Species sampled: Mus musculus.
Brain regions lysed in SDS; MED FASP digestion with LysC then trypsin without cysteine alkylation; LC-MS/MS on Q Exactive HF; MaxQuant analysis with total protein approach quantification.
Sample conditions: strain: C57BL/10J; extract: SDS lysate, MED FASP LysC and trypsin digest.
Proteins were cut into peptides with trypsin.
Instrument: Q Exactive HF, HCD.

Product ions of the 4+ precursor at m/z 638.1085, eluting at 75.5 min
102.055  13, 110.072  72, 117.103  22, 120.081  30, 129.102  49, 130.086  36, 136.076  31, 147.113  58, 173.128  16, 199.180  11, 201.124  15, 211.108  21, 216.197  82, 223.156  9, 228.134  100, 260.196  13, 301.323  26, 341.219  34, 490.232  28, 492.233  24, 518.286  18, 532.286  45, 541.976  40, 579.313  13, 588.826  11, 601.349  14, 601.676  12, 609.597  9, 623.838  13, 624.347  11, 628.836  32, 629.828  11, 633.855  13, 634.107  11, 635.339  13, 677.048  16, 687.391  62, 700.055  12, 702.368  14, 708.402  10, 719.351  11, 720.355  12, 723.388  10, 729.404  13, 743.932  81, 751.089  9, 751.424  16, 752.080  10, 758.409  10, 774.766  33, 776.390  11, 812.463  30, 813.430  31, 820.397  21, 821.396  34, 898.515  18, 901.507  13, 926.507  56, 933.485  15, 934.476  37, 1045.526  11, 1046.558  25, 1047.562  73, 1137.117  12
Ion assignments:
102.055: imm E
110.072: imm H
129.102: y1-H2O
130.086: y1-NH3
147.113: y1
173.128: SL-CO internal
201.124: SL internal
228.134: b3
260.196: y2
532.286: b11++
541.976: y15+++
588.826: b12++
609.597: y23++++
633.855: precursor-NH3++++
634.107: precursor-NH3++++ iso1
635.339: y6
677.048: b20+++
687.391: y13++
743.932: y14++
751.089: y21+++
751.424: y21+++ iso1
774.766: y22+++
812.463: y15++
813.430: b9
898.515: a10
901.507: b18++
926.507: b10
Candidate: GGLAERTGAIHIGDRILAINSSSLK, highly likely
Calculated monoisotopic mass: 2548.4085 Da
Share of listed intensity explained: 53%
Bonds covered: 12 of 24
Taxon: Mus musculus
Neutral mass: 2548.405 Da
Residues whose order the peaks leave open: E5-A9, G13-A18